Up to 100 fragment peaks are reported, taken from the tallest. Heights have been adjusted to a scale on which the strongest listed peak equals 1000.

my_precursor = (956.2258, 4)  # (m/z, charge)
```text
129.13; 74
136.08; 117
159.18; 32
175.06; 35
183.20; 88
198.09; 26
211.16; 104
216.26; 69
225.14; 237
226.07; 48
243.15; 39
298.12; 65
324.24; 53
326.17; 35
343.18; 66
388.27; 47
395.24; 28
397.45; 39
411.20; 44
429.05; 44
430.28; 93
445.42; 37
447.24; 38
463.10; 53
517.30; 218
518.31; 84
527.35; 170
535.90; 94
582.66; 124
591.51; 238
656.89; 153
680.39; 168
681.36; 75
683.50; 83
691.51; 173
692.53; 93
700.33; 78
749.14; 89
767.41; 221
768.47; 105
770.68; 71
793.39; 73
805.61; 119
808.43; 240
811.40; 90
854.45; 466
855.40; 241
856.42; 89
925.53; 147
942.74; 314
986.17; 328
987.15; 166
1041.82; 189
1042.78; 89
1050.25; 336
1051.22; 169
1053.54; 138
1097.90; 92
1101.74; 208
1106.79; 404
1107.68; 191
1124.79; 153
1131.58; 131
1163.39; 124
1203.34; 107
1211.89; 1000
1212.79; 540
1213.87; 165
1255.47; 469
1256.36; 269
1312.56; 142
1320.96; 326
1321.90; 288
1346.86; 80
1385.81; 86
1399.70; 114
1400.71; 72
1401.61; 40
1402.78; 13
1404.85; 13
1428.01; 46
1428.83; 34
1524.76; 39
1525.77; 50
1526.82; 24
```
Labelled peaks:
  175.06 y1
  343.18 y3
  430.28 y4
  517.30 y5
  680.39 y6
  767.41 y7
  854.45 y8
  1524.76 y14
  942.74 y18^2
  986.17 y19^2
  1050.25 y20^2
  1106.79 y21^2
  1163.39 y22^2
  1211.89 y23^2
  808.43 y23^3
  1255.47 y24^2
  1320.96 y25^2
  225.14 b2
  811.40 b8
  925.53 b9
  1053.54 b10
  527.35 b10^2
  591.51 b11^2
  1312.56 b12
  656.89 b12^2
  1399.70 b13
  749.14 b14^2
  805.61 b15^2
  1428.01 b27^2
  1131.58 b32^3
  326.17 y3-NH3
  793.39 b8-H2O
  136.08 Imm-Y
  518.31 y5+i
  681.36 y6+i
  768.47 y7+i
  855.40 y8+i
  1400.71 b13+i
Call: SHPSLSTTNQQMSPIIQSGSSKPSPIYISSYSSPAR as its M+1 isotope 50%; SHPSLSTTNQQMSPIIQ[Deamidated]SGSSKPSPIYISSYSSPAR 35%
Measured neutral mass: 3820.874 Da (M+1 peak)

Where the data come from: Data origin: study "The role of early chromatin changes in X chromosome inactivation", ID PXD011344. Organism(s): Mus musculus. Conditions of this sample: strain: TX1072 female embryonic stem cell line or derived clone; material: embryonic stem cell nuclear extract; extract: anti-FLAG immunoprecipitation, on-bead digest. The sample was digested using trypsin. Acquisition details: instrument Orbitrap Fusion, fragmentation HCD. Fragment tolerance: 0.5 m/z.